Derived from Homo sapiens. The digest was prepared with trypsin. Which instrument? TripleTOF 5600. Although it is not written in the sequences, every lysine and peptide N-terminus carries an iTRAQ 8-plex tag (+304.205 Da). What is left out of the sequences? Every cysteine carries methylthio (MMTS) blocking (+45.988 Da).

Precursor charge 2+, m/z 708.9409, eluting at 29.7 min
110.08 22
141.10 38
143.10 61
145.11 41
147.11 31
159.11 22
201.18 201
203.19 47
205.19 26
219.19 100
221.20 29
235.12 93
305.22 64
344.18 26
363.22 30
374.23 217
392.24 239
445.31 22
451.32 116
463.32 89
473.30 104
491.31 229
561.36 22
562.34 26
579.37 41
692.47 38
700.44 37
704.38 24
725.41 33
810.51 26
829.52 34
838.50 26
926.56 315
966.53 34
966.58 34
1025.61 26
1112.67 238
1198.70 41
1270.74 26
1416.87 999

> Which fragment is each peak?
| m/z | ion |
|---|---|
| 451.32 | y1+ +K |
| 579.37 | y2+ +Q |
| 692.47 | y3+ +L |
| 829.52 | y4+ +H |
| 926.56 | y5+ +P |
| 392.24 | b1+ +S |
| 491.31 | b2+ +V |
| 725.41 | b4+ +PH |
| 363.22 | b4++ |
| 838.50 | b5+ +L |
| 966.58 | b6+ +Q |
| 561.36 | y2-H2O+ |
| 473.30 | b2-H2O+ |
| 463.32 | a2+ |
| 810.51 | a5+ |
| 700.44 | prec-NH3++ |
| 1416.87 | prec+ |

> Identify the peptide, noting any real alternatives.
SVPHLQK, probability 0.99

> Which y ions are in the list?
y1, y2, y3, y4 and y5.

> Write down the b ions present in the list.
b1, b2, b4, b5 and b6.

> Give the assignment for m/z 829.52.
The signal at m/z 829.52 is annotated y4+: the last 4 residues (HLQK), charge 1+.

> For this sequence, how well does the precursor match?
With a calculated m/z of 708.9428, the error comes to -2.7 ppm.